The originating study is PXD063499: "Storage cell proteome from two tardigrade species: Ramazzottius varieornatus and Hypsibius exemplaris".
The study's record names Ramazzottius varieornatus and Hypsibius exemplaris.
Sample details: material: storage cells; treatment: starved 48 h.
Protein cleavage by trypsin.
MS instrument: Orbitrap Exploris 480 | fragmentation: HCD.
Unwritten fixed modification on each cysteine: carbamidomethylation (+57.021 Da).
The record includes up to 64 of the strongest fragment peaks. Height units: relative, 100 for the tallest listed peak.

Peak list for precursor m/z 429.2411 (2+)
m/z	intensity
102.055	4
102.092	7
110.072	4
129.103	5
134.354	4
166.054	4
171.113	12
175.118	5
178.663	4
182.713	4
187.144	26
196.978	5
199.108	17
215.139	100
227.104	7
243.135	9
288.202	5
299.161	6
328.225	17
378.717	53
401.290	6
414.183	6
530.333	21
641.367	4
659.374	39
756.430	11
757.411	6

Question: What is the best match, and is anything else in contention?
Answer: TPEEIIR (good) or TPEELLR (speculative)

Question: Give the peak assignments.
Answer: 102.055 (imm E), 171.113 (a2+), 175.118 (y1+), 199.108 (b2+), 215.139 (int. EI-CO), 227.104 (int. PE), 243.135 (int. EI), 288.202 (y2+), 378.717 (y6++), 401.290 (y3+), 530.333 (y4+), 641.367 (y5-H2O+), 659.374 (y5+), 756.430 (y6+)

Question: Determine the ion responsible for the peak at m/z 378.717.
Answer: You are looking at y6++ at m/z 378.717, which corresponds to the last 6 residues (PEEIIR), charge 2+.